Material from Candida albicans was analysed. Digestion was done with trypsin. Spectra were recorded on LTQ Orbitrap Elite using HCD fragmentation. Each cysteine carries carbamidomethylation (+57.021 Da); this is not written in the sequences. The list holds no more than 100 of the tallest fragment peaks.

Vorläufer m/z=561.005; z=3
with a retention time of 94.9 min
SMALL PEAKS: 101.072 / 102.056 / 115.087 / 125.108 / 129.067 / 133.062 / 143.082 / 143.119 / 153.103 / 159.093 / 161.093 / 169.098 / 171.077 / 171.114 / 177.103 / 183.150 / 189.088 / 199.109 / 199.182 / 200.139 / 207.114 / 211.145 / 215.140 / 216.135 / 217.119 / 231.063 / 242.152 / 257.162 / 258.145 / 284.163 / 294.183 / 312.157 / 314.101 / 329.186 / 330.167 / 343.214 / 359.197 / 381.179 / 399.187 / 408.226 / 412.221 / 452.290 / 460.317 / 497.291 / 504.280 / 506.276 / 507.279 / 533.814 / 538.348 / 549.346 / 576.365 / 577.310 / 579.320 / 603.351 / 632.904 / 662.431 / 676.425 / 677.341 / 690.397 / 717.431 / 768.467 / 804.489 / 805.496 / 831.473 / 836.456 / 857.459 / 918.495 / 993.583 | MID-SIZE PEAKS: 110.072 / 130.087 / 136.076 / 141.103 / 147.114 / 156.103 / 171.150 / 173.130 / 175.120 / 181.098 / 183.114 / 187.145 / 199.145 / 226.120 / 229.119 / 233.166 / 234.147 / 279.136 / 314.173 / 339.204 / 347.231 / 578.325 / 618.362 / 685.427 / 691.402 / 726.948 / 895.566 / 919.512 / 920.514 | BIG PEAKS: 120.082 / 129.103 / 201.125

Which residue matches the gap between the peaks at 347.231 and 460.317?
The observed gap, 113.086, agrees with the residue mass of leucine or isoleucine (L/I), 113.084.

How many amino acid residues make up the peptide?
Residue count: 16.

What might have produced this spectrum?
DITSLGAKPLPQIISK
Confidence: firm, 99%
Next best: none

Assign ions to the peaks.
| m/z | ion |
|---|---|
| 147.114 | y1 +K |
| 234.147 | y2 +S |
| 347.231 | y3 +I |
| 460.317 | y4 +I |
| 685.427 | y6 +PQ |
| 343.214 | y6++ |
| 895.566 | y8 +PL |
| 576.365 | y11++ +GAK |
| 632.904 | y12++ +L |
| 676.425 | y13++ +S |
| 726.948 | y14++ +T |
| 229.119 | b2 +DI |
| 330.167 | b3 +T |
| 129.103 | y1-H2O |
| 130.087 | y1-NH3 |
| 216.135 | y2-H2O |
| 217.119 | y2-NH3 |
| 312.157 | b3-H2O |
| 399.187 | b4-H2O |
| 201.125 | a2 |
| 242.152 | int(LGA) |
| 257.162 | int(GAK) |
| 258.145 | int(SLG) |
| 329.186 | int(SLGA) |
| 339.204 | int(LPQ) |
| 359.197 | int(TSLG) |
| 452.290 | int(LPQI) |
| 549.346 | int(PLPQI) |
| 662.431 | int(PLPQII) |
| 101.072 | Imm-Q |

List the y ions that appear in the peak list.
y1, y2, y3, y4, y6, y8, y11, y12, y13 and y14.